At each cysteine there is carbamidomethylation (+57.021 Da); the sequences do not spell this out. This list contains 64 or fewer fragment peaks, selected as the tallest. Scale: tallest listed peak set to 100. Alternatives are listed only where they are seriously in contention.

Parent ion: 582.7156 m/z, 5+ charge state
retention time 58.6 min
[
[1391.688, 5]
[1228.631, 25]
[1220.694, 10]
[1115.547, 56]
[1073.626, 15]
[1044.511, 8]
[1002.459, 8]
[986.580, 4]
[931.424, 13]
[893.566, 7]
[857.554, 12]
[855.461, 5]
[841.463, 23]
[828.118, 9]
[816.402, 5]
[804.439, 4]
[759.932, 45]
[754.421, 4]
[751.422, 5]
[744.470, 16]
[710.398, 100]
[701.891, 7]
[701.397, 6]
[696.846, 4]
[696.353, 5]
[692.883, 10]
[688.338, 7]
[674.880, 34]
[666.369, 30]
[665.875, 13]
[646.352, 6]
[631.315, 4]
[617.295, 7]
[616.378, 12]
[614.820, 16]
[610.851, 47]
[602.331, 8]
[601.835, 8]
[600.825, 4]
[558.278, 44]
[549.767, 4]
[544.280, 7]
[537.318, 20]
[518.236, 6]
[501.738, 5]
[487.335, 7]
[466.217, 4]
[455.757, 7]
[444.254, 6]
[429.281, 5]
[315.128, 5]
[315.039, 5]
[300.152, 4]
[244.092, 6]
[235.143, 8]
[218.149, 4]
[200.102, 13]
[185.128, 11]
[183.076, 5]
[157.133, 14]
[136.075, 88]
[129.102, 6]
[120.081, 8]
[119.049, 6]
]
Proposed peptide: LADQAVRTMEIYVAQFSEIKERIAK - almost certain
Calculated monoisotopic mass: 2908.5481 Da
Cleavages seen: 18 of 24
Order not shown by the fragments: L1-A2, V6-R7, M9-E10, S17-E18, R22-I23, A24-K25
Fragment ions: 120.081: immonium F; 129.102: y_1-H2O; 136.075: immonium Y; 157.133: a_2; 185.128: b_2; 200.102: QA internal; 218.149: y_2; 244.092: DQ internal; 300.152: b_3; 315.128: ADQ internal; 429.281: y_7++; 487.335: y_4; 518.236: RTME internal; 537.318: y_9++; 549.767: b_10-NH3++; 558.278: b_10++; 610.851: y_10++; 614.820: b_11++; 616.378: y_5; 665.875: y_11-H2O++; 666.369: y_11-NH3++; 674.880: y_11++; 696.353: b_12++; 701.397: y_12-H2O++; 701.891: y_12-NH3++; 710.398: y_12++; 744.470: y_6; 751.422: y_13-NH3++; 754.421: b_7; 759.932: y_13++; 804.439: y_20+++; 828.118: y_21+++; 841.463: y_14++; 855.461: b_8; 857.554: y_7; 1073.626: y_9; 1115.547: b_10; 1220.694: y_10; 1228.631: b_11; 1391.688: b_12

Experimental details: Source organism: Homo sapiens. Proteolysis was carried out with trypsin. Note that fragmentation was by HCD.